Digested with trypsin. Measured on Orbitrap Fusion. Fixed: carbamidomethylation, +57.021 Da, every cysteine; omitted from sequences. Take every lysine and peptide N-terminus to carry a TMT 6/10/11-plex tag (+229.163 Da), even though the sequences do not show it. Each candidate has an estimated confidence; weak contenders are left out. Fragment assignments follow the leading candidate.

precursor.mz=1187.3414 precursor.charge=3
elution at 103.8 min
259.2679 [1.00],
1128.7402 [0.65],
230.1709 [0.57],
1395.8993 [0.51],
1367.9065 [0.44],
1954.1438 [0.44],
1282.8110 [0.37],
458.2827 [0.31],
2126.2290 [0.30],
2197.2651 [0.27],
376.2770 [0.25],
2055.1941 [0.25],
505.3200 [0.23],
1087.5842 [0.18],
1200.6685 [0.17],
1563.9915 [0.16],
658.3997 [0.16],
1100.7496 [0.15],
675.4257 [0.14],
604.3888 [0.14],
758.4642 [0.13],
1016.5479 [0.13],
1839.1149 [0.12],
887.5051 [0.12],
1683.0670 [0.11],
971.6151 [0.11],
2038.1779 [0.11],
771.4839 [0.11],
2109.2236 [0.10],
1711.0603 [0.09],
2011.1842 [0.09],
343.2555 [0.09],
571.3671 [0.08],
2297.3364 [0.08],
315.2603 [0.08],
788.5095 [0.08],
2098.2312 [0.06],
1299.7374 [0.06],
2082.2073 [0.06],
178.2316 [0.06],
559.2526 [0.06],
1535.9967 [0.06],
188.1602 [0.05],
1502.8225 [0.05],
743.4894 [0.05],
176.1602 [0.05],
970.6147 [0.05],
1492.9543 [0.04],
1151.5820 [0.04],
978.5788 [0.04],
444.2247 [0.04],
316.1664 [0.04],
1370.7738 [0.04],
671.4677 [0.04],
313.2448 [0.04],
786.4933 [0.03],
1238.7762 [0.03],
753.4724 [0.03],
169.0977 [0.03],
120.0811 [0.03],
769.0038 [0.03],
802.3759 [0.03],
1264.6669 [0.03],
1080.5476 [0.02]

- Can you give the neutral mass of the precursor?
  3559.002 Da = 3 × (m/z − 1.00728).

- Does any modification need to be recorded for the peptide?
  Yes; oxidation on M23.

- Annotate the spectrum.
  376.2770 is y1 | 505.3200 is y2 | 604.3888 is y3 | 675.4257 is y4 | 1080.5476 is y7 | 1151.5820 is y8 | 1264.6669 is y9 | 343.2555 is b1 | 458.2827 is b2 | 571.3671 is b3 | 658.3997 is b4 | 771.4839 is b5 | 1128.7402 is b6 | 1282.8110 is b8 | 1395.8993 is b9 | 1492.9543 is b10 | 1563.9915 is b11 | 1711.0603 is b12 | 1839.1149 is b13 | 1954.1438 is b14 | 2055.1941 is b15 | 2126.2290 is b16 | 2197.2651 is b17 | 758.4642 is y5-CH4SO | 887.5051 is y6-CH4SO | 1016.5479 is y7-CH4SO | 1087.5842 is y8-CH4SO | 1200.6685 is y9-CH4SO | 1299.7374 is y10-CH4SO | 1370.7738 is y11-CH4SO | 753.4724 is b5-H2O | 2038.1779 is b15-NH3 | 315.2603 is a1 | 743.4894 is a5 | 1100.7496 is a6 | 1367.9065 is a9 | 1535.9967 is a11 | 1683.0670 is a12 | 2098.2312 is a16 | 169.0977 is internal PA | 316.1664 is internal PAF | 444.2247 is internal PAFQ | 559.2526 is internal PAFQD | 671.4677 is internal LSLK | 120.0811 is immonium F | 230.1709 is whole tag

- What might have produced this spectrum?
  IDLSLKPGLPAFQDTAAVLAEEM[+15.9949]AVEK (90%)

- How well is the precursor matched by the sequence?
  Expected m/z 1187.3349; deviation +5.5 ppm.

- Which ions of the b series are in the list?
  b1, b2, b3, b4, b5, b6, b8, b9, b10, b11, b12, b13, b14, b15, b16 and b17.

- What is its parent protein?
  D-ribose pyranase (rbsD, P36946), residues 40 to 66.

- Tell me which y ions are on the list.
  y1, y2, y3, y4, y7, y8 and y9.